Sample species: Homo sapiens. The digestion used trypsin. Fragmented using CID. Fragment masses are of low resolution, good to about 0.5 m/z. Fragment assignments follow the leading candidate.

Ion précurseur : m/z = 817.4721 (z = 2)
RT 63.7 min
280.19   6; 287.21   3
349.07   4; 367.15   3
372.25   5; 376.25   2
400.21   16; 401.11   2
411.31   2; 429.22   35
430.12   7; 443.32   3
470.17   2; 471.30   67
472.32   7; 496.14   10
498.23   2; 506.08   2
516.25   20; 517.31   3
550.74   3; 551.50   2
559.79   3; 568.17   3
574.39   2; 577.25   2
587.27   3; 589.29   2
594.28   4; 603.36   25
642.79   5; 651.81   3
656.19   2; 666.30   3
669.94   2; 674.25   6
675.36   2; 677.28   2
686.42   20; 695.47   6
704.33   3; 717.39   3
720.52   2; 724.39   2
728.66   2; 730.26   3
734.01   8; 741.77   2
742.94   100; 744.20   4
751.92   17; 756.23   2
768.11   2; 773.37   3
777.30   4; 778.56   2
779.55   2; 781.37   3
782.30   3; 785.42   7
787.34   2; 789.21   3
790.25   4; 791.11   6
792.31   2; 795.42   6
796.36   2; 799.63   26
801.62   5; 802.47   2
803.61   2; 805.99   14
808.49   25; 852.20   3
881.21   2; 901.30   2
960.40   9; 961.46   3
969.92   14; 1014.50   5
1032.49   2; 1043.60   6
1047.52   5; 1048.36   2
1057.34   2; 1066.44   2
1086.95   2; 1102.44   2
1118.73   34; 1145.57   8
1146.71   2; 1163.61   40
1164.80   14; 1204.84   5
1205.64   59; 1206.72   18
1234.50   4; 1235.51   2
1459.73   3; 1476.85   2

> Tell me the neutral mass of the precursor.
The expression (m/z − 1.00728) × 2 evaluates to 1632.930 Da.

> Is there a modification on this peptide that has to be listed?
Yes. Mods: a TMT 6/10/11-plex tag on the N-terminus.

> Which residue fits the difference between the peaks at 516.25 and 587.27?
Here the gap is 71.02, a match for alanine (A) with its residue mass of 71.04.

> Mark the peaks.
429.22 -> y4 | 516.25 -> y5 +S | 587.27 -> y6 +A | 674.25 -> y7 +S | 1163.61 -> y12 | 287.21 -> b1 +(+229.16)-G | 400.21 -> b2 +L | 471.30 -> b3 +A | 960.40 -> b8 | 1047.52 -> b9 +S | 1118.73 -> b10 +A | 1205.64 -> b11 +S | 411.31 -> y4-H2O | 498.23 -> y5-H2O | 1145.57 -> y12-H2O | 372.25 -> a2 | 443.32 -> a3 | 808.49 -> prec-H2O++ | 401.11 -> b2 13C | 430.12 -> y4 13C | 472.32 -> b3 13C | 517.31 -> y5 13C | 675.36 -> y7 13C | 961.46 -> b8 13C | 1048.36 -> b9 13C | 1146.71 -> y12-H2O 13C | 1164.80 -> y12 13C | 1206.72 -> b11 13C

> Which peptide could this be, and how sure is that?
(+229.16)-GLAPPPPTSASPSLL (confident, 99%)